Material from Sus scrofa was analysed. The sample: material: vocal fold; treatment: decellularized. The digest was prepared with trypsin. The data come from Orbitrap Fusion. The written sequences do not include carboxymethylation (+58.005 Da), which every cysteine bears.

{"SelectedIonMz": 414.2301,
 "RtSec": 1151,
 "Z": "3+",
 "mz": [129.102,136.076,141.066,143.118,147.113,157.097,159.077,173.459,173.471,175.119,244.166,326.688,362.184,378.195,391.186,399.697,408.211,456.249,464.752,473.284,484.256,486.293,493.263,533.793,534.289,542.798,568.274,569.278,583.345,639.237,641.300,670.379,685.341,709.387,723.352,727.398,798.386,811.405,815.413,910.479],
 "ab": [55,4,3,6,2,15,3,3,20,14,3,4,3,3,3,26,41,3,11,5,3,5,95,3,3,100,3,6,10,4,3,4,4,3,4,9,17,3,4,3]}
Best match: GVVGLP(+15.99)GQRGER (confidence 0.40)
What each peak is: 129.102 is a2, 157.097 is b2, 175.119 is y1, 399.697 is y7-17^2, 408.211 is y7^2, 464.752 is y8^2, 484.256 is y9-18^2, 493.263 is y9^2, 534.289 is y10-17^2, 542.798 is y10^2, 641.300 is int P(+15.99)GQRGE, 685.341 is y6-17, 798.386 is y7-17, 815.413 is y7, 910.479 is y8-18